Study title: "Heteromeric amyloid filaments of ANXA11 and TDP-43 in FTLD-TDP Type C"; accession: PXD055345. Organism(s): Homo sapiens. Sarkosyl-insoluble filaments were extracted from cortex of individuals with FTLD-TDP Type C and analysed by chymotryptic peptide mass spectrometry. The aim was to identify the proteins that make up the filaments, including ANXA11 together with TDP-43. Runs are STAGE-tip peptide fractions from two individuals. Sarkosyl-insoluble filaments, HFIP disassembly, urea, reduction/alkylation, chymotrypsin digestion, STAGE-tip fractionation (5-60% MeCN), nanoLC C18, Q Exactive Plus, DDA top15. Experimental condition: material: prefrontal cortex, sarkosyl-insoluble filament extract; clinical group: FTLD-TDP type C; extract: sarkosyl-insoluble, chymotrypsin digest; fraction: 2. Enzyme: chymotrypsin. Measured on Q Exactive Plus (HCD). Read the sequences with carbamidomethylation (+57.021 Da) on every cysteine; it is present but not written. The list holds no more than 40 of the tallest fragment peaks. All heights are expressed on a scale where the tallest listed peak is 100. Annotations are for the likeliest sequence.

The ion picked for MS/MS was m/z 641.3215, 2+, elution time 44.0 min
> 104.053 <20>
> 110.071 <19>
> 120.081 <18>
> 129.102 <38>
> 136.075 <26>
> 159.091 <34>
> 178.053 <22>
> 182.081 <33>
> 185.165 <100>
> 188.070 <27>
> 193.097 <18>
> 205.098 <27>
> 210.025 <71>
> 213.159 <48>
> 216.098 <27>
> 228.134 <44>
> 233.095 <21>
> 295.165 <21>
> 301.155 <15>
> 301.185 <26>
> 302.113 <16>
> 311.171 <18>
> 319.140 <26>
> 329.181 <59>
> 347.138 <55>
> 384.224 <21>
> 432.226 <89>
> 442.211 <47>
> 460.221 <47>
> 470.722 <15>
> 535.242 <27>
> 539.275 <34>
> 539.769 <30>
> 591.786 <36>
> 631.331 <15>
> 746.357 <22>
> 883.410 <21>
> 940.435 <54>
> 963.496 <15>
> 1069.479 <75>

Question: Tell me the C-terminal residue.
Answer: Residue: tryptophan (W).

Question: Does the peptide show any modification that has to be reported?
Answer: Negative.

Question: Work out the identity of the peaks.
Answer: imm(H) at 110.071, imm(W) at 159.091, a2 at 185.165, y1 at 205.098, b2 at 213.159, y2-NH3 at 302.113, y2 at 319.140, y7++ at 442.211, y8++ at 470.722, y9++ at 535.242, b10++ at 539.275, y10++ at 591.786, y5 at 631.331, y6 at 746.357, y7 at 883.410, y8 at 940.435, b9 at 963.496, y9 at 1069.479

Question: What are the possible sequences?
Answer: VLEGHDRGVNW
Confidence: 0.99

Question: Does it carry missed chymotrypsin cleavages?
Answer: 1 found, after L2.

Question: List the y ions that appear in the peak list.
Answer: y1, y2, y5, y6, y7, y8, y9 and y10.